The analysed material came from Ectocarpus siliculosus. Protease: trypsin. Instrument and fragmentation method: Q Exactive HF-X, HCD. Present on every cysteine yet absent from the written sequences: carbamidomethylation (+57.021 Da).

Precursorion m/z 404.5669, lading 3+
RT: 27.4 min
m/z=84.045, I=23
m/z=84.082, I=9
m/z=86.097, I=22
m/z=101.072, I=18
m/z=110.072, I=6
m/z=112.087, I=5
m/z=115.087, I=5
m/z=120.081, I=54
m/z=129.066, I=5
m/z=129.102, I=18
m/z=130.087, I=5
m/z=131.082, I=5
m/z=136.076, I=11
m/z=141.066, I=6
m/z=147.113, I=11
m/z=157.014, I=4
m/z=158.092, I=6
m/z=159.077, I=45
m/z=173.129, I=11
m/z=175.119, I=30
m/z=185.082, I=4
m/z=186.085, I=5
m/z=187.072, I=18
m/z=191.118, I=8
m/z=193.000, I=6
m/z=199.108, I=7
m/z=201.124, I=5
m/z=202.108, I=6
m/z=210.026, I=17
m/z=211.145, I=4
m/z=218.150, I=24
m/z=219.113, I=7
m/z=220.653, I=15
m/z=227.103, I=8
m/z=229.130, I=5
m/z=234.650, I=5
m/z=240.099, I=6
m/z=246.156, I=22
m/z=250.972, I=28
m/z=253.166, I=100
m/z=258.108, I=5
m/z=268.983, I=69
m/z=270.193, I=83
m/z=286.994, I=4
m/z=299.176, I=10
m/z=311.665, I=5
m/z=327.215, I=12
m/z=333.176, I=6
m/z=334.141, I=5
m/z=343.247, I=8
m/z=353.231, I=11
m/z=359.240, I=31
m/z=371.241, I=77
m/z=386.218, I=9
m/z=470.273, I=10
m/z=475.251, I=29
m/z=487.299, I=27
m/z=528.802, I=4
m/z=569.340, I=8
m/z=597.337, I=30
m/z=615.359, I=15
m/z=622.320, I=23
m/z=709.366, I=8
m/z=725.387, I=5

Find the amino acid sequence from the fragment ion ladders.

Since the precursor at m/z 404.5669 has charge 3+, its neutral mass is 1210.679 Da.

The y series is read from the C-terminus and starts from water plus a proton (19.018):
y1 175.119: +156.101 = R
y2 246.156: +71.037 = A
y3 359.240: +113.084 = L/I
y4 487.299: +128.059 = Q
y5 615.359: +128.060 = Q
Spacing between the final y ion and MH+: 596.33 = unidentified residues

In the b series, reading runs from the N-terminus and begins at a proton (1.007):
b2 270.193: +269.186 = a mass that would fit L/I + R
b3 371.241: +101.048 = T
b5 597.337: +226.096 = a mass that would fit E + P

These steps get as far as (269.186 Da)T(226.096 Da)QQLAR, leaving the gaps open. I and L are not distinguished.

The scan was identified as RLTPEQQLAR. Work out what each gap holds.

269.186 = RL (calculated 269.185)
226.096 = PE (calculated 226.095)
Total: 1210.678 Da calculated, 1210.679 Da from the precursor.

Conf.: confident, 99%
What each peak is: 253.166: b2-NH3, 270.193: b2, 371.241: b3, 359.240: y3, 175.119: y1, 597.337: b5, 487.299: y4, 84.045: immonium E-H2O, 246.156: y2, 86.097: immonium L/I, 101.072: immonium Q, 615.359: y5, 353.231: b3-H2O, 470.273: y4-NH3, 569.340: a5, 227.103: internal PE, 343.247: a3, 199.108: internal TP, 158.092: y1-NH3, 240.099: internal EQ-H2O, 229.130: y2-NH3, 234.650: b4++, 112.087: immonium R-NH3, 258.108: internal EQ